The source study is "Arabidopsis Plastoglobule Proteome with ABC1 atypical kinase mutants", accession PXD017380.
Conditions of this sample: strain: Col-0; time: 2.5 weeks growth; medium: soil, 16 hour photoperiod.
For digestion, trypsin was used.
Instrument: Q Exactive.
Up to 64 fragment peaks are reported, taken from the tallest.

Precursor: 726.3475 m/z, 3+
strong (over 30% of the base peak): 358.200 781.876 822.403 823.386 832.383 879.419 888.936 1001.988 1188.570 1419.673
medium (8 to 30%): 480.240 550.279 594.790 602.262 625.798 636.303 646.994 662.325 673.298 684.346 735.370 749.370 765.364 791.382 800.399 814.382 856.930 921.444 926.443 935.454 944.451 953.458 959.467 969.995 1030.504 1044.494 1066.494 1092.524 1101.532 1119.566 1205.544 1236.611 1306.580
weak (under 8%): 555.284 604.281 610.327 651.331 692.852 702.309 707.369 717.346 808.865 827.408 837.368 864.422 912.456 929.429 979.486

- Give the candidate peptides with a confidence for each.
  SSPELTNM(ox)LSAAHSVYDPNK
How sure: confident, 99%
Runners-up: none close

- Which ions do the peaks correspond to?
  y5	636.303
y6	735.370
y7	822.403
y8	959.467
y8^2	480.240
y9	1030.504
y10	1101.532
y11	1188.570
y11^2	594.790
y12^2	651.331
y14^2	781.876
y16^2	888.936
y17^2	953.458
y18^2	1001.988
y15-18^2	823.386
y17-18^2	944.451
internal PELTN	555.284

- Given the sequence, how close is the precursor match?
  Calc. m/z 726.3442, error +4.6 ppm.

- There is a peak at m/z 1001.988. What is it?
  Ion: y18^2. m/z: 1001.988. Corresponds to the last 18 residues (PELTNMLSAAHSVYDPNK), charge 2+.

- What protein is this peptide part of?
  (thale cress) hypothetical protein (AT9943_LOCUS14718, A0A7G2EZS6), residues 817 to 836 (not unique: other genes encoding it, 4).

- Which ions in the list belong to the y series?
  y5, y6, y7, y8, y9, y10, y11, y12, y14, y16, y17 and y18.